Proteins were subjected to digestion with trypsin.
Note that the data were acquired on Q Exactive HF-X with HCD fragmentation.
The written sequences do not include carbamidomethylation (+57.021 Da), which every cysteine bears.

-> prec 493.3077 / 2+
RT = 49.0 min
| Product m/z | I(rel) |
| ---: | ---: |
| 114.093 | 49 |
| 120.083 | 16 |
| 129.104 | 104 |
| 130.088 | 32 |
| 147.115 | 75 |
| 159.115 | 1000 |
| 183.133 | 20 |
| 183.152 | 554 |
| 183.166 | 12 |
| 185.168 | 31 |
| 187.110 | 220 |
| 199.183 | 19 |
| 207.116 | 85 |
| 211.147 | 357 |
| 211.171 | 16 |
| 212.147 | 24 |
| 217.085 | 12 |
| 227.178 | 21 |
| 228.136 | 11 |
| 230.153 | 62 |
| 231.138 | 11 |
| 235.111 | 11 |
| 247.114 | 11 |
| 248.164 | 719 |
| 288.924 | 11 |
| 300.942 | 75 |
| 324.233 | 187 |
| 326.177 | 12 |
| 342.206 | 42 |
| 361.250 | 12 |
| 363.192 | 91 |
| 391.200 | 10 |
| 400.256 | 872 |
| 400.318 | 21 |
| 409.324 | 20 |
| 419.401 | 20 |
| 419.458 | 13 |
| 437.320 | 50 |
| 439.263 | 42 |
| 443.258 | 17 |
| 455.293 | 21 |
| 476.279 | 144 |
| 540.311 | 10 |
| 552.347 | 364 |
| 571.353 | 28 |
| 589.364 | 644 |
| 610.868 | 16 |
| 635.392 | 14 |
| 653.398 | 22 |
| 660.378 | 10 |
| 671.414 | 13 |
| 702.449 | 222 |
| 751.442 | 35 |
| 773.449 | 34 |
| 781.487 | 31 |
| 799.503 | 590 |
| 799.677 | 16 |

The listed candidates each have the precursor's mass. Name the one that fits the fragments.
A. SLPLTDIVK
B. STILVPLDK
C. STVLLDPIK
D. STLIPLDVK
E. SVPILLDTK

E - SVPILLDTK. Matched b and y ion counts: 1 for A, 2 for B, 1 for C, 2 for D and 9 for E.

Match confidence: near certain, 99%
Identified fragments:
147.115 → y1
248.164 → y2
363.192 → y3
476.279 → y4
589.364 → y5
702.449 → y6
799.503 → y7
400.256 → y7(2+)
187.110 → b2
129.104 → y1-H2O
130.088 → y1-NH3
230.153 → y2-H2O
231.138 → y2-NH3
571.353 → y5-H2O
781.487 → y7-H2O
159.115 → a2
183.152 → internal PI-CO
199.183 → internal IL-CO
211.147 → internal PI
217.085 → internal DT
227.178 → internal IL
324.233 → internal PIL
342.206 → internal LLD
437.320 → internal PILL
443.258 → internal LLDT
455.293 → internal ILLD
552.347 → internal PILLD
653.398 → internal PILLDT